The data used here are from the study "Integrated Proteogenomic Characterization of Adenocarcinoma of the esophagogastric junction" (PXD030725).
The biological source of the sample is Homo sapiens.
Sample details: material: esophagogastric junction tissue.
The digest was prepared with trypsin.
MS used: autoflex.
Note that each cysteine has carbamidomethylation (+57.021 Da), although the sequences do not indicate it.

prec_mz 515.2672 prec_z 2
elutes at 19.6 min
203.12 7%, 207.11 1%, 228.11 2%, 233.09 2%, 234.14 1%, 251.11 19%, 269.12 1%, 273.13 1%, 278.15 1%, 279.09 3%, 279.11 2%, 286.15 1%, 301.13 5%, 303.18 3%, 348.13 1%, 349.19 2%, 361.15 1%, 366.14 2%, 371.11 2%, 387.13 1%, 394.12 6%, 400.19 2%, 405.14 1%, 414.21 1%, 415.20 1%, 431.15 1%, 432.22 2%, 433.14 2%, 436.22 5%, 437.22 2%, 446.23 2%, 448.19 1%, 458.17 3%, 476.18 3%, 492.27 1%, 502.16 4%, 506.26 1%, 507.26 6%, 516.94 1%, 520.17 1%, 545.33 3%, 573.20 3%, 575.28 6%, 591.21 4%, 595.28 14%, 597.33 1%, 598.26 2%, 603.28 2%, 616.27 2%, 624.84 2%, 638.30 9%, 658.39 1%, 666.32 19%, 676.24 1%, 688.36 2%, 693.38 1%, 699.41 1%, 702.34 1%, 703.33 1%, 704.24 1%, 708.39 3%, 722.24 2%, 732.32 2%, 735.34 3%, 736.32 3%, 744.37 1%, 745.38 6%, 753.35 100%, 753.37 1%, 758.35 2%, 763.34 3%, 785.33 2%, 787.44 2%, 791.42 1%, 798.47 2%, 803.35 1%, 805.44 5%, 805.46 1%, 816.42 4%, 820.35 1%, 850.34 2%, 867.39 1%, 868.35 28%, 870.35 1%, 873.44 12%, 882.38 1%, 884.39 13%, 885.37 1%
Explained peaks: y2-H2O (286.15) | y9^2+ (437.22) | parent-H2O^2+ (506.26) | y5 (575.28) | y6 (688.36) | y7 (745.38) | y8 (816.42) | y9 (873.44)
Rank 1: GVGAGLEAAER
Estimated confidence: probable
Alternatives: none
Mods: none | Formula: C42H72N14O16 | Precursor error: -5.1 ppm | Backbone bonds with an ion: 5 of 10 | Protein's organism: Homo sapiens | Observed mass: 1028.520 Da
Probably mixed in: FMSAYEQR (2+, m/z 516.23): b2 (279.11) | y2 (303.18) | y3 (432.22) | y4 (595.28) | y5 (666.32) | y6 (753.35) | y7 (884.39)